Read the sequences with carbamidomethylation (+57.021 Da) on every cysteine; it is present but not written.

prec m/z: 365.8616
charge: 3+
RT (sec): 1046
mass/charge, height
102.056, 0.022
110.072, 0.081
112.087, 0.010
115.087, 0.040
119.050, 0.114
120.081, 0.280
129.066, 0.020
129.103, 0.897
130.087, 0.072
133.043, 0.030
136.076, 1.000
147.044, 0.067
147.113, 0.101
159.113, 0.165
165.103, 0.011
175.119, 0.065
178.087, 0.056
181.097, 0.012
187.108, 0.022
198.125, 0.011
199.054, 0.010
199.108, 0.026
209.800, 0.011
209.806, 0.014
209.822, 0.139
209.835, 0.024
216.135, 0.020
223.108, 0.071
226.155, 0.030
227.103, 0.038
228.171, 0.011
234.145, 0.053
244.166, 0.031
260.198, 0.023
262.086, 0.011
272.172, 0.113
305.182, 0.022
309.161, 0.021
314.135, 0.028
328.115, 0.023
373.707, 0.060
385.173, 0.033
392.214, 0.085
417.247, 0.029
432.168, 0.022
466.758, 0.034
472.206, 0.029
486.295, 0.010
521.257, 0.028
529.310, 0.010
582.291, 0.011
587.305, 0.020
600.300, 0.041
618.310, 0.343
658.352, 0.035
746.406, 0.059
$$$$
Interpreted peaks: y1 147.113 | y2 234.145 | y3 305.182 | y4 392.214 | y5 521.257 | y6 618.310 | y7 746.406 | y7++ 373.707 | y9++ 466.758 | y1-H2O 129.103 | y1-NH3 130.087 | y2-H2O 216.135 | y6-H2O 600.300 | a2 223.108 | internal SV-CO 159.113 | internal SV 187.108 | internal PE-CO 199.108 | internal KP 226.155 | internal PE 227.103 | internal VK 228.171 | internal PES 314.135 | internal PESA 385.173 | internal PESAS 472.206 | imm E 102.056 | imm Y 136.076
Ranked matches:
* YSVKPESASK: 99%
Molecular formula: C48H78N12O17
Calculated monoisotopic mass: 1094.5608 Da
Mass error: +2.0 ppm
Bond coverage: 8 of 9
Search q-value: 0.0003
Order not shown by the fragments: S2-V3

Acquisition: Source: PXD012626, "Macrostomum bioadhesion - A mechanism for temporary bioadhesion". The sample is from Macrostomum lignano. The sample: strain: DV1; material: tail tissue; extract: deglycosylated. Protein digestion was performed with trypsin. How were the spectra acquired? On Q Exactive, using HCD.